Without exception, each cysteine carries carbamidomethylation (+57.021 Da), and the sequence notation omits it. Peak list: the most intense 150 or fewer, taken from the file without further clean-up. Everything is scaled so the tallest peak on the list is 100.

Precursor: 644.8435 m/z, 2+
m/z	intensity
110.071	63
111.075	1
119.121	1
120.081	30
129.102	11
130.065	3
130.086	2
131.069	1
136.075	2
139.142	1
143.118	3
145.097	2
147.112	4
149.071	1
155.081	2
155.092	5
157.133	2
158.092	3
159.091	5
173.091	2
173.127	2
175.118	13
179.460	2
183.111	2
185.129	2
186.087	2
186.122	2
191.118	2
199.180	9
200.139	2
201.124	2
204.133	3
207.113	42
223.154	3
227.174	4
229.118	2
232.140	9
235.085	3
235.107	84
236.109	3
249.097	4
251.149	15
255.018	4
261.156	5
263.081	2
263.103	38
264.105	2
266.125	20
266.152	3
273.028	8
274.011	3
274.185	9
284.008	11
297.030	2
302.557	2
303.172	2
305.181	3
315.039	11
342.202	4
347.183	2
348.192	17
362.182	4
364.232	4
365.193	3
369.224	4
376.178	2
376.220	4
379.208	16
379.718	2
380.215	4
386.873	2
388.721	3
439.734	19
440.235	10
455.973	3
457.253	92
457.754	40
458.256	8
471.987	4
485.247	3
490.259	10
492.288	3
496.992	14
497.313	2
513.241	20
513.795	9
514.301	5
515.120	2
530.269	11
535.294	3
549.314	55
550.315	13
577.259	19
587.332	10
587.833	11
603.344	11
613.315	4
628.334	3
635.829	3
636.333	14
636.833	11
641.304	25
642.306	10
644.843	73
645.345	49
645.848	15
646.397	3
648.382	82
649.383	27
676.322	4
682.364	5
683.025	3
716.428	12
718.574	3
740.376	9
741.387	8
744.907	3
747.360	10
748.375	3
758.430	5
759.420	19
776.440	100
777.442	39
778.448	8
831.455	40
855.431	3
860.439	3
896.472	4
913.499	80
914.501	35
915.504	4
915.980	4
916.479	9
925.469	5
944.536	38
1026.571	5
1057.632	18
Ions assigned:
110.071	imm(H)
111.075	imm(H)+i
120.081	imm(F)
158.092	y1-17
175.118	y1
223.154	internal-IH-28
232.140	y2
235.107	a2
236.109	a2+i
251.149	internal-IH
263.103	b2
264.105	b2+i
266.125	internal-HQ
348.192	a3
362.182	y3-17
365.193	internal-HQV
379.208	y3
380.215	y3+i
388.721	y7(2+)
457.253	y8(2+)
457.754	y8(2+)+i
458.256	y8(2+)+2i
485.247	a4
492.288	y4
513.241	b4
513.795	y9(2+)
514.301	y9(2+)+i
549.314	y5
550.315	y5+i
587.332	y10(2+)
587.833	y10(2+)+i
635.829	parent-18(2+)
636.333	parent-17(2+)
636.833	parent-17(2+)+i
641.304	b5
642.306	b5+i
644.843	parent(2+)
645.345	parent(2+)+i
645.848	parent(2+)+2i
648.382	y6
649.383	y6+i
740.376	b6
759.420	y7-17
776.440	y7
777.442	y7+i
778.448	y7+2i
896.472	y8-17
913.499	y8
914.501	y8+i
915.504	y8+2i
1026.571	y9
Candidate: DFIHQVGLFGR - firm, 99%
Precursor mass error: +0.0 ppm | Intensity explained: 70% | Backbone bonds with an ion: 10 of 10 | Source protein: Nuclear pore complex protein Nup133 (NUP133, Q8WUM0) | Position in protein: 613-623 | Species: Homo sapiens | Measured neutral mass: 1287.672 Da | Residues whose order the peaks leave open: none

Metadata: The sample derives from Homo sapiens. Frag. method: HCD.